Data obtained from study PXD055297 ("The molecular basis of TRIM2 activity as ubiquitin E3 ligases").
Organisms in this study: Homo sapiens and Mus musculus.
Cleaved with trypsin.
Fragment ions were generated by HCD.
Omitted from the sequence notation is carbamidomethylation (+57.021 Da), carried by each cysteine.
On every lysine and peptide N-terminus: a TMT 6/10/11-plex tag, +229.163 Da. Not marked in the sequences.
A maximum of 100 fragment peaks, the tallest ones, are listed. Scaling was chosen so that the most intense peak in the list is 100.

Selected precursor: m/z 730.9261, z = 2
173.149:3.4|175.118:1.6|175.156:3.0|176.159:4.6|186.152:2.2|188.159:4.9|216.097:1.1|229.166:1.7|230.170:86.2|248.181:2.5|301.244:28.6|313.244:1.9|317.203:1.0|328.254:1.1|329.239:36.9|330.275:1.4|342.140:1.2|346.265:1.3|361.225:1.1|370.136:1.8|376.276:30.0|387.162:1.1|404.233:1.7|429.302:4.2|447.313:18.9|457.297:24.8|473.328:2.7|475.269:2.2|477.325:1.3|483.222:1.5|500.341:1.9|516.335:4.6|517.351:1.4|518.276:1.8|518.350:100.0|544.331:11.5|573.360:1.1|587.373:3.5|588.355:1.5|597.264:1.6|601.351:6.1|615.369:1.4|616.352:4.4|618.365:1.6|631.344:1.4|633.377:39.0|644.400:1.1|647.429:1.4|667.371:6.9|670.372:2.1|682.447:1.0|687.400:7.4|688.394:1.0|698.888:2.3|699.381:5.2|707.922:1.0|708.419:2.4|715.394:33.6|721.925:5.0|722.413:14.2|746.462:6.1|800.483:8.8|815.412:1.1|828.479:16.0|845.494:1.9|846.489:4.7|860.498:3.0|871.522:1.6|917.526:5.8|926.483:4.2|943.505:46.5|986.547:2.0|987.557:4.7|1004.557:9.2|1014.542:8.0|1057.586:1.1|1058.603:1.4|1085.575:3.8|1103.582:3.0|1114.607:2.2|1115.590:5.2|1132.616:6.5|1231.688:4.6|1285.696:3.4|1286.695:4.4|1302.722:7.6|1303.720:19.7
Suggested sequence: VQSGNIN(deam)AAK
Confidence in the match: 99%
Close rivals: none close
Formula: C57[13C]8H111N15[15N]2O20 | Calculated monoisotopic mass: 1459.8400 Da | Mass error: -1.6 ppm | Share of listed intensity explained: 81% | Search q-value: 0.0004 | Neutral mass: 1459.838 Da | Residues whose order the peaks leave open: none
Ion assignments: 216.097 internal QS, 230.170 cleaved tag, 301.244 a1, 329.239 b1, 376.276 y1, 387.162 internal QSGN, 429.302 a2, 447.313 y2, 457.297 b2, 500.341 y3-H2O, 516.335 a3, 518.350 y3, 544.331 b3, 573.360 a4, 601.351 b4, 615.369 y4-H2O, 616.352 y4-NH3, 633.377 y4, 687.400 a5, 715.394 b5, 721.925 precursor-H2O++, 722.413 precursor-NH3++, 746.462 y5, 800.483 a6, 828.479 b6, 860.498 y6, 917.526 y7, 926.483 b7-NH3, 943.505 b7, 986.547 y8-H2O, 1004.557 y8, 1014.542 b8, 1057.586 a9, 1085.575 b9, 1114.607 y9-H2O, 1115.590 y9-NH3, 1132.616 y9